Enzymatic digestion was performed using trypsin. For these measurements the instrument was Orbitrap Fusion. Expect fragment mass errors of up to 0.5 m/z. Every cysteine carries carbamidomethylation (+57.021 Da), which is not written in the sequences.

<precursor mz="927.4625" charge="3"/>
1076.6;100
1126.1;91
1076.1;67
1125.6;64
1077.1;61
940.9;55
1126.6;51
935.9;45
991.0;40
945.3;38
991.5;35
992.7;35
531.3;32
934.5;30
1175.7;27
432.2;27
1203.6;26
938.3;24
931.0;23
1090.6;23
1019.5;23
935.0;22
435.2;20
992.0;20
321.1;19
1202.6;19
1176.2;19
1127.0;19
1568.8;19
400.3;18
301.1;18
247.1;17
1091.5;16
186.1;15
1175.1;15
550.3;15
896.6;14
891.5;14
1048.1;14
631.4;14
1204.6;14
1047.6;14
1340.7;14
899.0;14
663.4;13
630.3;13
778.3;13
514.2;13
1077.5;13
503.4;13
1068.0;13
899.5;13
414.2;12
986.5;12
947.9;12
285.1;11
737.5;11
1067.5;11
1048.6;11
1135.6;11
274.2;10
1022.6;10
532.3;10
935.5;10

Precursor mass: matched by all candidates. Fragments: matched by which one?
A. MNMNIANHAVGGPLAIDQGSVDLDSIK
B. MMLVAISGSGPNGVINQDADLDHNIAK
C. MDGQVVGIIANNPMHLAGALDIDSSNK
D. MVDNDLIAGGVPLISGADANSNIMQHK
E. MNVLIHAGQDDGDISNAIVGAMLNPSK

Best fit: C

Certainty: very high
Assignments: 1076.1 y21^2+; 1125.6 y22^2+; 991.0 y19^2+; 945.3 b19^2+; 531.3 b5; 934.5 y18^2+; 432.2 b4; 1203.6 y12; 1090.6 y11; 1019.5 y10; 435.2 y4; 1568.8 y15; 247.1 b2; 1091.5 y11 isotope; 1175.1 y23^2+; 550.3 y5; 896.6 b9-NH3; 891.5 y8; 1204.6 y12 isotope; 1047.6 y20^2+; 1340.7 y13; 899.0 y17^2+; 663.4 y6; 630.3 b6; 778.3 y7; 514.2 b5-NH3; 414.2 b4-H2O